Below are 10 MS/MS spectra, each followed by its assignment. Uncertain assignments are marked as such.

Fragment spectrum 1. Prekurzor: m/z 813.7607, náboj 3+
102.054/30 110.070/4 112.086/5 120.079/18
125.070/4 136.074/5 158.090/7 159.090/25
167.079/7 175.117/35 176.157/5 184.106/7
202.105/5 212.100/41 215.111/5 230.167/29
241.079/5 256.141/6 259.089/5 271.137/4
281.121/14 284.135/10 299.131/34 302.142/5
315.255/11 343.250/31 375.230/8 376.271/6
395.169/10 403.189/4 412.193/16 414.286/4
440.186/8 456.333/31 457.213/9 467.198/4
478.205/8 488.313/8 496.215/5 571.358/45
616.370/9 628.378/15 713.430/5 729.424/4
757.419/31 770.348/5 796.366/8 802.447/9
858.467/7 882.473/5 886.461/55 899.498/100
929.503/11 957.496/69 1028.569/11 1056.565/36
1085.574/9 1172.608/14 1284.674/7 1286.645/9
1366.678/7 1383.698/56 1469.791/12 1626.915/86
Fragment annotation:
102.054: imm(E)
112.086: imm(R-NH3)
158.090: y1-NH3
159.090: imm(W)
175.117: y1
184.106: int PN-CO
212.100: int PN
230.167: whole tag
241.079: int EE-H2O
256.141: int WP-CO
259.089: int EE
281.121: int PNS-H2O
284.135: int WP
299.131: int PNS
315.255: a1
343.250: b1
375.230: y3
412.193: int PWQ
456.333: b2
488.313: y4
571.358: b3
616.370: y5
628.378: b4
729.424: a5
757.419: b5
802.447: y6
858.467: a6
882.473: y7-NH3
886.461: b6
899.498: y7
929.503: a7
957.496: b7
1028.569: a8
1056.565: b8
1085.574: y8
1172.608: y9
1286.645: y10
1366.678: y11-NH3
1383.698: y11
Candidates:
#1 (tmt)-IIN(deam)GEEAVPNSWPWQLSLR [0.99]
Chemical formula: C109[13C]4H172N27[15N]O32 | Monoisotopic mass: 2438.2797 Da | Precursor error: -8.0 ppm | Explained intensity: 78% | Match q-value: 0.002 | Species: Nematostella vectensis | Neutral mass: 2438.260 Da

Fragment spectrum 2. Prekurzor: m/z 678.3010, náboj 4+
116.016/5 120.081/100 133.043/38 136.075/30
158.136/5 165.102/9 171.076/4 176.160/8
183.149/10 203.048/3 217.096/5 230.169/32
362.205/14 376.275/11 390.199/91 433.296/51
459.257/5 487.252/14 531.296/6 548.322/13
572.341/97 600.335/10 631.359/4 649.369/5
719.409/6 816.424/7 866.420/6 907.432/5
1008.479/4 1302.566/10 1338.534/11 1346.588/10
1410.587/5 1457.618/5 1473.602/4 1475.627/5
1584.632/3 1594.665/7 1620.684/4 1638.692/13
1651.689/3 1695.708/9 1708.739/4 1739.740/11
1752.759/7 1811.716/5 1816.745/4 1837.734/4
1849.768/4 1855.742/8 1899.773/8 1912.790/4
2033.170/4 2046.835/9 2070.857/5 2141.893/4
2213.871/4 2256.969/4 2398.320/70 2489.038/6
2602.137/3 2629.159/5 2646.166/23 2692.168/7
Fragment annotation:
120.081: imm(F)
133.043: imm(C(cam))
136.075: imm(Y)
230.169: whole tag
362.205: a1
376.275: y1
390.199: b1
433.296: y2
459.257: a2
487.252: b2
531.296: y3-NH3
548.322: y3
572.341: a3
600.335: b3
631.359: y4-H2O
649.369: y4
866.420: y6
907.432: b5
1008.479: b6
1338.534: b8
1584.632: b10-CH4SO
1638.692: y12-CH4SO
1739.740: y13-CH4SO
1899.773: y14-CH4SO
2046.835: y15-CH4SO
2256.969: y17-CH4SO
Candidates:
#1 (tmt)-C(cam)PIFC(cam)TYEYM(ox)PVC(cam)GTDGK(tmt) plus a potassium ion in place of a proton (+37.956 Da), site not determined [0.55]
#2 (tmt)-C(cam)PIFC(cam)TYEYMP(ox)VC(cam)GTDGK(tmt) with a potassium ion in place of a proton (+37.956 Da) (unlocalised) [0.30]
Species: Nematostella vectensis | Neutral mass: 2709.175 Da

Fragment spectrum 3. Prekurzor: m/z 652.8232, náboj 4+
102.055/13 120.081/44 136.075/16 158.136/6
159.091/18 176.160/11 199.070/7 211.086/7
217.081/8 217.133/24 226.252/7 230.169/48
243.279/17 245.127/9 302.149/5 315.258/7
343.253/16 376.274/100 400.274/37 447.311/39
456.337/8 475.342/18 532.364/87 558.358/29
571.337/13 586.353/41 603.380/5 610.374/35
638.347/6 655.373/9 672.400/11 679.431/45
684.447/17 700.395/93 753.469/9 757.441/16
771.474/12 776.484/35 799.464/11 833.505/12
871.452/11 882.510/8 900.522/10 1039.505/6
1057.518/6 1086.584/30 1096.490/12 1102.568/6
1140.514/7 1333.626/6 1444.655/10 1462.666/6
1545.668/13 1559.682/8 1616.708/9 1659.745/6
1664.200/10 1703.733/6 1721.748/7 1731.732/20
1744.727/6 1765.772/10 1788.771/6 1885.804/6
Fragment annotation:
102.055: imm(E)
120.081: imm(F)
159.091: imm(W)
199.070: int DT-H2O
217.081: int DT
217.133: int PF-CO
230.169: whole tag
245.127: int PF
302.149: int PFG
315.258: a1
343.253: b1
376.274: y1
400.274: b2
475.342: y2
532.364: y3
558.358: a3
586.353: b3
672.400: a4
679.431: y4
700.395: b4
776.484: y5
799.464: b5
1096.490: y17-NH3^2
1140.514: b8
1545.668: b11
1616.708: b12
1731.732: b13
Candidates:
#1 (tmt)-LGWNVSTDEFEADTPFGVK(tmt) plus a potassium ion in place of a proton (+37.956 Da), site not determined [0.90]
Species: Nematostella vectensis | Neutral mass: 2607.264 Da

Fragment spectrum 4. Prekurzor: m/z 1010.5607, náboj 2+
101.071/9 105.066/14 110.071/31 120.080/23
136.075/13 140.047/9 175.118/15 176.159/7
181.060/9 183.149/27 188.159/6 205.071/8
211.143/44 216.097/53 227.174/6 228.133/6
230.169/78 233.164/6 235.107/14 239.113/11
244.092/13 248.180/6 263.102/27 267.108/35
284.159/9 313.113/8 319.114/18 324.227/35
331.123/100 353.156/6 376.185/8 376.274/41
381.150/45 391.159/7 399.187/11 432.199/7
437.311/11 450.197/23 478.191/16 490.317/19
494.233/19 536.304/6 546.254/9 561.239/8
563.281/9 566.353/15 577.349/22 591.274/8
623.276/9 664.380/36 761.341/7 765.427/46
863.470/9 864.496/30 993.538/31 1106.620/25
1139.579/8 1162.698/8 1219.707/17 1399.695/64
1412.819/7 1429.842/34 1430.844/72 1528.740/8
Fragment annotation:
101.071: imm(Q)
120.080: imm(F)
216.097: b2
230.169: whole tag
313.113: b3-H2O
324.227: int LPI
331.123: b3
376.185: int DFL
376.274: y1
391.159: int QDF
437.311: int LPIL
450.197: a4
478.191: b4
490.317: y2
563.281: a5
566.353: int PILLE
577.349: y3
591.274: b5
664.380: y4
765.427: y5
864.496: y6
993.538: y7
1106.620: y8
1219.707: y9
1412.819: y11-NH3
1429.842: y11
Candidates:
#1 SQDFLPILLEVTSSNK(tmt) [0.99]
Chemical formula: C88[13C]4H151N20[15N]O29 | Monoisotopic mass: 2019.1091 Da | Precursor error: -1.1 ppm | Explained intensity: 53% | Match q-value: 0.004 | Species: Nematostella vectensis | Neutral mass: 2019.107 Da

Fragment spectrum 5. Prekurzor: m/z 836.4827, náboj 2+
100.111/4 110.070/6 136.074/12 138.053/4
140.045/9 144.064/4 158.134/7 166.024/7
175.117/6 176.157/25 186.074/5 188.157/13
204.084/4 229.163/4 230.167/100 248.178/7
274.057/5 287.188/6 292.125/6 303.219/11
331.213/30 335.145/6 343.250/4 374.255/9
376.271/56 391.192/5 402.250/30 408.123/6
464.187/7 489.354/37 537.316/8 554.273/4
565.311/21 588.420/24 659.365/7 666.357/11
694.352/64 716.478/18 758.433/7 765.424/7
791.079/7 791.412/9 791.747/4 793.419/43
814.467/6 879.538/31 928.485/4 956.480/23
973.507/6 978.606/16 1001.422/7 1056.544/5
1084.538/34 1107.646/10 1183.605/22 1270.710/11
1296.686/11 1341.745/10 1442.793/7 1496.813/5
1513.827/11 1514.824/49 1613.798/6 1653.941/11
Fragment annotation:
136.074: imm(Y)
230.167: whole tag
292.125: int YQ
303.219: a1
331.213: b1
374.255: a2
376.271: y1
391.192: int VYQ
402.250: b2
489.354: y2
537.316: a3
565.311: b3
588.420: y3
666.357: a4
694.352: b4
716.478: y4
765.424: a5
793.419: b5
879.538: y5
928.485: a6
956.480: b6
978.606: y6
1056.544: a7
1084.538: b7
1107.646: y7
1183.605: b8
1270.710: y8
1296.686: b9
1341.745: y9
Candidates:
#1 (tmt)-TAYEVYQVLK(tmt) [0.99]
Chemical formula: C73[13C]8H128N14[15N]2O21 | Monoisotopic mass: 1670.9649 Da | Precursor error: -8.4 ppm | Explained intensity: 70% | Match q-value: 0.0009 | Species: Nematostella vectensis | Neutral mass: 1670.951 Da

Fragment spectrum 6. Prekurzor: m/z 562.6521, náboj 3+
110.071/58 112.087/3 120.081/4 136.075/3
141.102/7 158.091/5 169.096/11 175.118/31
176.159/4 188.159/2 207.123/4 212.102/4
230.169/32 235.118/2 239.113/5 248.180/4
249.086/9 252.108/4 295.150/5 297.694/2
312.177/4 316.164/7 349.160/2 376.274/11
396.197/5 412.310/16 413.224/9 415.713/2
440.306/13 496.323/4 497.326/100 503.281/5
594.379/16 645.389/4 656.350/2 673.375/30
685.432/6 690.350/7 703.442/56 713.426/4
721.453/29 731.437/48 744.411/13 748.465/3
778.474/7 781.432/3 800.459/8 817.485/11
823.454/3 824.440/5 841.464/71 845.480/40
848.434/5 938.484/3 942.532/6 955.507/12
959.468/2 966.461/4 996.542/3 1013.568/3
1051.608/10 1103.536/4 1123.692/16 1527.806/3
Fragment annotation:
110.071: imm(H)
112.087: imm(R-NH3)
120.081: imm(F)
141.102: int PA-CO
158.091: y1-NH3
169.096: int PA
175.118: y1
207.123: int PH-CO
212.102: int NP
230.169: whole tag
235.118: int PH
239.113: int TH
252.108: int HN
295.150: y2-NH3
312.177: y2
316.164: int PAF
349.160: int PHN
396.197: y3-NH3
412.310: a2
413.224: y3
440.306: b2
497.326: b3
594.379: b4
656.350: y5-NH3
673.375: y5
703.442: a5
713.426: b5-H2O
731.437: b5
744.411: y6
817.485: a6
823.454: y7-H2O
824.440: y7-NH3
841.464: y7
845.480: b6
938.484: y8-NH3
942.532: b7
955.507: y8
996.542: b8-NH3
1013.568: b8
Candidates:
#1 (tmt)-PIGPHNPAFITHR [0.99]
Chemical formula: C75[13C]4H121N22[15N]O18 | Monoisotopic mass: 1684.9364 Da | Precursor error: -1.2 ppm | Explained intensity: 81% | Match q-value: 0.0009 | Species: Nematostella vectensis | Neutral mass: 1684.934 Da

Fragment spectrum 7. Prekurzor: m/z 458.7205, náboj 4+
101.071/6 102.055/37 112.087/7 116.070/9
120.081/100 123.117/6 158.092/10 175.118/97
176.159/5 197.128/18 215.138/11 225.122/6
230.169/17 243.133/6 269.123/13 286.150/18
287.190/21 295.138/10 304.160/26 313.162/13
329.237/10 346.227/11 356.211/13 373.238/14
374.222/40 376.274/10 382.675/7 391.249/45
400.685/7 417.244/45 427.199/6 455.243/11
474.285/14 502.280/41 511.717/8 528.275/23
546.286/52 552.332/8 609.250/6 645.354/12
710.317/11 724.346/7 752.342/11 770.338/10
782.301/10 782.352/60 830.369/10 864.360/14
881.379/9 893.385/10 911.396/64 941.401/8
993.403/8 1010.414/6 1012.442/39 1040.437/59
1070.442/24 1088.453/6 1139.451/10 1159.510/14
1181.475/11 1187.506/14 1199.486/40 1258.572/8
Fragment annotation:
101.071: imm(Q)
102.055: imm(E)
112.087: imm(R-NH3)
120.081: imm(F)
158.092: y1-NH3
175.118: y1
215.138: int LE-CO
225.122: int LE-H2O
230.169: whole tag
243.133: int LE
286.150: y2-H2O
287.190: b1
304.160: y2
346.227: a2
356.211: b2-H2O
374.222: b2
417.244: y3
474.285: a3
502.280: b3
528.275: y4-H2O
546.286: y4
609.250: y9^2
645.354: y5
893.385: b6-H2O
911.396: b6
1012.442: a7
1040.437: b7
1070.442: y8-H2O
1088.453: y8
1159.510: a8
1187.506: b8
1199.486: y9-H2O
Candidates:
#1 (tmt)-GSQLEEEFVELER + a calcium ion in place of two protons (+37.947 Da) (site open) [0.90]
Species: Nematostella vectensis | Neutral mass: 1830.853 Da

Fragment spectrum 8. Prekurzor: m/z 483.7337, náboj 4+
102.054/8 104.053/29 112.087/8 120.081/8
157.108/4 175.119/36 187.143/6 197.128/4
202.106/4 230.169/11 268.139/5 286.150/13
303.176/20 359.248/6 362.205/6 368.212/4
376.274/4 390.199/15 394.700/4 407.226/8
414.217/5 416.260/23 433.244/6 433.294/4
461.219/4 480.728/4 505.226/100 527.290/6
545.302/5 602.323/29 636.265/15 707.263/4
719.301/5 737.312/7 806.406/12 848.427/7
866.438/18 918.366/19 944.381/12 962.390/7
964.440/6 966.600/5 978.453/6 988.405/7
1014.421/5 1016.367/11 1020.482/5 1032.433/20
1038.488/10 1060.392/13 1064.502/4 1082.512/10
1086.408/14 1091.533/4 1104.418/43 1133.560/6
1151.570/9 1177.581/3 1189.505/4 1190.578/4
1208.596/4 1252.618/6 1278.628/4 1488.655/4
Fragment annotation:
102.054: imm(E)
104.053: imm(M)
112.087: imm(R-NH3)
157.108: y1-H2O
175.119: y1
230.169: whole tag
286.150: y2-NH3
303.176: y2
362.205: a1
390.199: b1
416.260: y3
505.226: b2
527.290: y4-H2O
545.302: y4
602.323: y5
636.265: b3
719.301: b4-H2O
737.312: b4
964.440: y8-NH3
1064.502: y9-H2O
1082.512: y9
1086.408: b7-H2O
1104.418: b7
1278.628: y11-H2O
Candidates:
#1 (tmt)-C(cam)DMTLTDLLGELQR plus a potassium ion in place of a proton (+37.956 Da), site not determined [0.90]
Species: Nematostella vectensis | Neutral mass: 1930.906 Da

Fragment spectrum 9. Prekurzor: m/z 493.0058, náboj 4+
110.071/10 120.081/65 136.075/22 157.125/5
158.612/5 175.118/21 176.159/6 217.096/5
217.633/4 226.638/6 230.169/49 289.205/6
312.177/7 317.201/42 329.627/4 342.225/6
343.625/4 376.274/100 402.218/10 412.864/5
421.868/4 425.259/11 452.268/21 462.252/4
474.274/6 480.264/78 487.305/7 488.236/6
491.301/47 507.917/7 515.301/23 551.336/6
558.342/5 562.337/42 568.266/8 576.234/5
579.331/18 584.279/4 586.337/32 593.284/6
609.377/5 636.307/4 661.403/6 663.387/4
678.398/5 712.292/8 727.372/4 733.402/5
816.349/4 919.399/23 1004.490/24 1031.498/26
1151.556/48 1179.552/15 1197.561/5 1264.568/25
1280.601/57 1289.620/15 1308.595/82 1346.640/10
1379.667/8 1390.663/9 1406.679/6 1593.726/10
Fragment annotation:
120.081: imm(F)
136.075: imm(Y)
230.169: whole tag
289.205: a1
317.201: b1
376.274: y1
452.268: a2
462.252: b2-H2O
474.274: y2-NH3
480.264: b2
488.236: y6^2
491.301: y2
551.336: a3
562.337: y3
579.331: b3
593.284: y8-NH3^2
636.307: y9-H2O^2
661.403: y4
1280.601: a9
1289.620: y9
1308.595: b9
1390.663: y10
1593.726: b12
Candidates:
#1 (tmt)-SYVTSNIFEVADK(tmt) with a calcium ion in place of two protons (+37.947 Da); the site is not settled [0.90]
Species: Nematostella vectensis | Neutral mass: 1967.994 Da

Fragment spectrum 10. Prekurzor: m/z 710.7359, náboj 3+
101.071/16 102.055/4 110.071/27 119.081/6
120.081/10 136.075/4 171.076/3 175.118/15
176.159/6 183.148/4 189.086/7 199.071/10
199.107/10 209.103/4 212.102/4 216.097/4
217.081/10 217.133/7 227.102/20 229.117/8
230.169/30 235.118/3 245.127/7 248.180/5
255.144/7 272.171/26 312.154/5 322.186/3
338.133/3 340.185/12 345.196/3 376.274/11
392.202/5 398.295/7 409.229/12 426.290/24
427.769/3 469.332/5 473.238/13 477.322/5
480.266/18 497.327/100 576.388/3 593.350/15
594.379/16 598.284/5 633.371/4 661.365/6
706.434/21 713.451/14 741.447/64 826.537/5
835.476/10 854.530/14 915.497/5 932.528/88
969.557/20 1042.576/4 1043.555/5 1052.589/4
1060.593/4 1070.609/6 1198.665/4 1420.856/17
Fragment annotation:
101.071: imm(Q)
102.055: imm(E)
110.071: imm(H)
120.081: imm(F)
175.118: y1
189.086: int DT-CO
199.071: int DT-H2O
199.107: int PE-CO
209.103: int AH
217.081: int DT
217.133: int PF-CO
227.102: int PE
229.117: int ID
230.169: whole tag
235.118: int HP
245.127: int PF
255.144: y2-NH3
272.171: y2
322.186: int LAH
340.185: int PEL
392.202: y3-NH3
398.295: a2
409.229: y3
426.290: b2
469.332: a3
473.238: int PFID
480.266: y4
497.327: b3
593.350: y5
594.379: b4
661.365: int PELLAH
706.434: y6
713.451: a5
741.447: b5
826.537: a6
835.476: y7
854.530: b6
915.497: y8-NH3
932.528: y8
969.557: b7
1042.576: y9-H2O
1043.555: y9-NH3
1052.589: b8-H2O
1060.593: y9
1070.609: b8
1198.665: b9
Candidates:
#1 (tmt)-PVAPFIDTQPELLAHPR [0.99]
Chemical formula: C96[13C]4H157N24[15N]O26 | Monoisotopic mass: 2129.1836 Da | Precursor error: +1.1 ppm | Explained intensity: 89% | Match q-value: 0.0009 | Species: Nematostella vectensis | Neutral mass: 2129.186 Da

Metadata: Species: Nematostella vectensis. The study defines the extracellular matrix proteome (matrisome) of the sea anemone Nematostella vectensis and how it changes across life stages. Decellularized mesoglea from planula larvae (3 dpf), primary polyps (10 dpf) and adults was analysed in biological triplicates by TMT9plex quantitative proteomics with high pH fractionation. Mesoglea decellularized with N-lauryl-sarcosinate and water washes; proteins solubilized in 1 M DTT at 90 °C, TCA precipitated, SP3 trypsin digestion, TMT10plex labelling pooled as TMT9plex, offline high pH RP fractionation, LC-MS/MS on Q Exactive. The protein sample was treated with trypsin for digestion. Instrument for these spectra: Q Exactive.